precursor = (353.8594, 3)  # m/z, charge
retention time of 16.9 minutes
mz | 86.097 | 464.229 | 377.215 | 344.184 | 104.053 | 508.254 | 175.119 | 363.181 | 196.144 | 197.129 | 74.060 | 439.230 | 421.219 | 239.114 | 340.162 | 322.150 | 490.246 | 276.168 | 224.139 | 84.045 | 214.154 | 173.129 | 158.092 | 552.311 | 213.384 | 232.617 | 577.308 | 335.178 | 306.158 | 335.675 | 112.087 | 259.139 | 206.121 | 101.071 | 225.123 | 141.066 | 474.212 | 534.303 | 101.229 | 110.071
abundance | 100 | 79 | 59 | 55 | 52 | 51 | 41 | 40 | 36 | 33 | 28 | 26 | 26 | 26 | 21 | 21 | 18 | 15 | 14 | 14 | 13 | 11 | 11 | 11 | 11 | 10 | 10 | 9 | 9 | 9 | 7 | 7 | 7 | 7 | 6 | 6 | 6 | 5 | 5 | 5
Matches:
1. THTVIMTTR, high
Theoretical neutral mass: 1058.5543 Da; Observed mass: 1058.556 Da; Residues whose order the peaks leave open: T1-H2
Annotated peaks: 74.060: a1+; 86.097: imm(L/I); 104.053: imm(M); 110.071: imm(H); 112.087: imm(R-NH3); 158.092: y1-NH3+; 175.119: y1+; 239.114: b2+; 259.139: y2-NH3+; 276.168: y2+; 322.150: b3-H2O+; 340.162: b3+; 377.215: y3+; 421.219: b4-H2O+; 439.230: b4+; 490.246: y4-H2O+; 508.254: y4+; 534.303: b5-H2O+; 552.311: b5+

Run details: Species: Maribacter sp. MAR_2009_72. Sample details: strain: MAR_2009_72 (DSM 29384); material: cells; medium: HaHa_100V with 0.3 g/L casamino acids; treatment: galactose; dose: 2 g/L; time: harvest at OD600 0.25. Digest: trypsin. Run on Q Exactive HF, fragmented with HCD.